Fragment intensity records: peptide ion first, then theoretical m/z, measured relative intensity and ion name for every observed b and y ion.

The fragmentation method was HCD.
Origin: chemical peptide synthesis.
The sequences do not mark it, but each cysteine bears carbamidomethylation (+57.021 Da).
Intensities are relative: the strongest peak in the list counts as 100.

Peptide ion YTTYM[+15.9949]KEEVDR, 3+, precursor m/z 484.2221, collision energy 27
593.77 -> I=100 y9^2
644.30 -> I=64 y10^2
543.25 -> I=26 y8^2
265.12 -> I=20 b2
461.72 -> I=17 y7^2
775.39 -> I=14 y6
647.30 -> I=11 y5
518.26 -> I=9 y4
175.12 -> I=7 y1
389.21 -> I=7 y3
922.43 -> I=7 y7
290.15 -> I=3 y2
388.20 -> I=2 y6^2
467.20 -> I=2 b7^2
1085.49 -> I=2 y8

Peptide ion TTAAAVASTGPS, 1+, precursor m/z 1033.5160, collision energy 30
416.21 -> I=100 b5
515.28 -> I=67 b6
203.10 -> I=59 y2
260.12 -> I=34 y3
345.18 -> I=33 b4
361.17 -> I=30 y4
519.24 -> I=26 y6
448.20 -> I=16 y5
274.14 -> I=15 b3
618.31 -> I=11 y7
673.35 -> I=11 b8
831.42 -> I=6 y10

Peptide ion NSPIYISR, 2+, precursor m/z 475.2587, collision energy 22
374.72 -> I=100 y6^2
748.44 -> I=58 y6
202.08 -> I=21 b2
538.30 -> I=18 y4
418.24 -> I=8 y7^2
651.38 -> I=6 y5
262.15 -> I=3 y2
175.12 -> I=2 y1
412.22 -> I=2 b4
299.14 -> I=1 b3
835.47 -> I=1 y7

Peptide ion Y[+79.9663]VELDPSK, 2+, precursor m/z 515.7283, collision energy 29
688.35 -> I=100 y6
331.20 -> I=64 y3
343.11 -> I=32 b2
559.31 -> I=27 y5
147.11 -> I=20 y1
446.22 -> I=20 y4
787.42 -> I=10 y7
472.15 -> I=9 b3
234.14 -> I=7 y2
394.21 -> I=2 y7^2

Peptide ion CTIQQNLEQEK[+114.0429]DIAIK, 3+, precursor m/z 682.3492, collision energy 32
262.09 -> I=100 b2
147.11 -> I=80 y1
1187.63 -> I=75 y9
1058.58 -> I=61 y8
930.53 -> I=60 y7
331.23 -> I=54 y3
260.20 -> I=46 y2
559.34 -> I=45 y5
801.48 -> I=44 y6
444.32 -> I=41 y4
745.33 -> I=41 b6
503.23 -> I=34 b4
375.17 -> I=32 b3
631.29 -> I=29 b5
892.48 -> I=22 y14^2
858.41 -> I=21 b7
1300.71 -> I=21 y10
835.94 -> I=20 y13^2
1414.75 -> I=18 y11
650.86 -> I=15 y10^2
707.88 -> I=9 y11^2
1542.81 -> I=8 y12
771.91 -> I=7 y12^2
943.00 -> I=7 y15^2
529.80 -> I=6 y8^2
594.32 -> I=6 y9^2
801.36 -> I=6 b12^2
401.25 -> I=5 y6^2

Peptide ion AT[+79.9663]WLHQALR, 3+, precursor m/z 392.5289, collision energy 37
487.30 -> I=100 y4
624.36 -> I=84 y5
175.12 -> I=79 y1
312.68 -> I=65 y5^2
359.24 -> I=48 y3
737.44 -> I=35 y6
288.20 -> I=27 y2
369.22 -> I=12 y6^2
923.52 -> I=4 y7

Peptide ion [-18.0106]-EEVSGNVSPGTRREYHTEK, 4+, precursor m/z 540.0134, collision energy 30
606.63 -> I=100 y16^3
577.62 -> I=43 y15^3
730.87 -> I=13 y12^2
558.62 -> I=11 y14^3
639.66 -> I=10 y17^3
241.08 -> I=9 b2
487.58 -> I=9 y12^3
520.60 -> I=9 y13^3
340.15 -> I=7 b3
687.35 -> I=7 y11^2
147.11 -> I=6 y1
427.18 -> I=6 b4
780.40 -> I=5 y13^2
837.42 -> I=5 y14^2
865.93 -> I=3 y15^2
909.45 -> I=3 y16^2
377.20 -> I=2 y3
451.23 -> I=2 b13^3
458.57 -> I=2 y11^3
276.16 -> I=1 y2
677.33 -> I=1 y5
697.32 -> I=1 b7

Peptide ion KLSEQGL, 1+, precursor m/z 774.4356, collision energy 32
458.26 -> I=100 b4
317.18 -> I=76 y3
586.32 -> I=69 b5
329.22 -> I=37 b3
643.34 -> I=34 b6
646.34 -> I=30 y6
189.12 -> I=25 y2
533.26 -> I=25 y5
132.10 -> I=23 y1
242.19 -> I=20 b2

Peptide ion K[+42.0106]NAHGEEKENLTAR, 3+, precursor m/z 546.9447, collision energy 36
574.33 -> I=100 y5
703.37 -> I=97 y6
642.32 -> I=66 y11^2
347.20 -> I=60 y3
1146.57 -> I=45 y10
460.29 -> I=43 y4
808.36 -> I=42 b7
679.32 -> I=34 b6
285.16 -> I=33 b2
573.79 -> I=32 y10^2
175.12 -> I=31 y1
677.84 -> I=29 y12^2
356.19 -> I=24 b3
831.47 -> I=22 y7
734.86 -> I=21 y13^2
246.16 -> I=20 y2
493.25 -> I=19 b4
533.25 -> I=16 b9^2
960.51 -> I=14 y8
416.24 -> I=13 y7^2
550.27 -> I=10 b5
480.76 -> I=9 y8^2
1089.55 -> I=8 y9
590.27 -> I=7 b10^2
936.45 -> I=7 b8
340.16 -> I=5 b6^2
468.73 -> I=5 b8^2
404.68 -> I=2 b7^2
247.13 -> I=1 b4^2

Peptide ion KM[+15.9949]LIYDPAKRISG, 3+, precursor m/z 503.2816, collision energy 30
364.72 -> I=100 y7^2
780.40 -> I=14 b6
616.84 -> I=11 b10^2
728.44 -> I=11 y7
560.35 -> I=9 y5
631.39 -> I=9 y6
690.37 -> I=8 y12^2
502.31 -> I=7 b4
432.26 -> I=3 y4
276.14 -> I=2 b2
389.22 -> I=2 b3
422.24 -> I=2 y8^2
665.37 -> I=2 b5
843.47 -> I=2 y8
1006.53 -> I=2 y9
163.07 -> I=1 y2
195.11 -> I=1 b3^2

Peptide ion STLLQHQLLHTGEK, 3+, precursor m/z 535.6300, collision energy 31
708.90 -> I=100 y12^2
652.36 -> I=75 y11^2
147.11 -> I=65 y1
531.79 -> I=51 y9^2
189.09 -> I=42 b2
571.28 -> I=26 y5
434.22 -> I=24 y4
680.37 -> I=22 b6
595.82 -> I=20 y10^2
925.51 -> I=16 y8
333.18 -> I=14 y3
684.37 -> I=14 y6
797.45 -> I=14 y7
1062.57 -> I=14 y9
302.17 -> I=11 b3
759.43 -> I=11 y13^2
729.89 -> I=7 b13^2
415.26 -> I=5 b4

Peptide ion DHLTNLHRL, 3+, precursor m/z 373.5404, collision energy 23
425.26 -> I=100 y3
253.09 -> I=60 b2
433.76 -> I=59 y7^2
377.22 -> I=30 y6^2
581.27 -> I=26 b5
366.18 -> I=20 b3
213.13 -> I=17 y3^2
288.20 -> I=17 y2
538.35 -> I=16 y4
467.22 -> I=15 b4
269.68 -> I=14 y4^2
652.39 -> I=12 y5
326.70 -> I=8 y5^2
753.44 -> I=6 y6
694.35 -> I=4 b6
494.26 -> I=3 b8^2
502.29 -> I=3 y8^2